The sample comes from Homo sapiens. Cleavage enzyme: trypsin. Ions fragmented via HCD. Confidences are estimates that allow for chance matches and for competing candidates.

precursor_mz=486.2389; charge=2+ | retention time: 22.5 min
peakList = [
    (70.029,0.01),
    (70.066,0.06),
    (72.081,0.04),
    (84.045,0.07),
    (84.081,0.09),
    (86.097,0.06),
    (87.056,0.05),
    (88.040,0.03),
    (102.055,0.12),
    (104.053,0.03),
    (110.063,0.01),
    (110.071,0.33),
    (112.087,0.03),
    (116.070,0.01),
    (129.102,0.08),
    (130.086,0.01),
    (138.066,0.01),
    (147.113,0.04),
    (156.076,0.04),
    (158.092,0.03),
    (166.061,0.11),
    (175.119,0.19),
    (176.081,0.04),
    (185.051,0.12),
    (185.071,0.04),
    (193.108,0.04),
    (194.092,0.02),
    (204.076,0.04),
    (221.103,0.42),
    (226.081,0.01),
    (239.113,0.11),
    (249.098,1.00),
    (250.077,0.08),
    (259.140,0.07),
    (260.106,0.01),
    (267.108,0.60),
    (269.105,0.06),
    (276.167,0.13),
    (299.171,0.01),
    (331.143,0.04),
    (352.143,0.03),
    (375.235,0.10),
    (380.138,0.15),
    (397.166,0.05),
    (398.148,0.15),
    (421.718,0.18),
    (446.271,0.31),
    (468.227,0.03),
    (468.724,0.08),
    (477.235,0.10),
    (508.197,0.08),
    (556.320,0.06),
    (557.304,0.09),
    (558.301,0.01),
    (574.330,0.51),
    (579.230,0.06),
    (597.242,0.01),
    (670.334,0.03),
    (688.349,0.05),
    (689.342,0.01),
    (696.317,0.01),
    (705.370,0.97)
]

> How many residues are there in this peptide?
Peptide length = 8 residues.

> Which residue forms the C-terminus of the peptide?
R, arginine.

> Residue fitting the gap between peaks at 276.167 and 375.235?
The gap amounts to 99.068; the matching residue is valine (V) at residue mass 99.068.

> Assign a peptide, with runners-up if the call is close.
EHMQAVTR (confidence 0.99)

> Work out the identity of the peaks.
| m/z | ion |
|---|---|
| 72.081 | immonium V |
| 84.045 | immonium E-H2O |
| 102.055 | a1 |
| 104.053 | immonium M |
| 110.071 | immonium H |
| 112.087 | immonium R-NH3 |
| 158.092 | y1-NH3 |
| 175.119 | y1 |
| 239.113 | a2 |
| 249.098 | b2-H2O |
| 259.140 | y2-NH3 |
| 260.106 | internal-MQ |
| 267.108 | b2 |
| 269.105 | internal-HM |
| 276.167 | y2 |
| 299.171 | internal-QAV |
| 331.143 | internal-MQA |
| 375.235 | y3 |
| 380.138 | b3-H2O |
| 397.166 | internal-HMQ |
| 398.148 | b3 |
| 421.718 | y7++ |
| 446.271 | y4 |
| 477.235 | p-H2O++ |
| 508.197 | b4-H2O |
| 556.320 | y5-H2O |
| 557.304 | y5-NH3 |
| 574.330 | y5 |
| 579.230 | b5-H2O |
| 597.242 | b5 |
| 688.349 | y6-NH3 |
| 696.317 | b6 |
| 705.370 | y6 |

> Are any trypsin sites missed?
No missed sites.

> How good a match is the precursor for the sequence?
That is an error of -2.3 ppm, since the calculated m/z is 486.2400.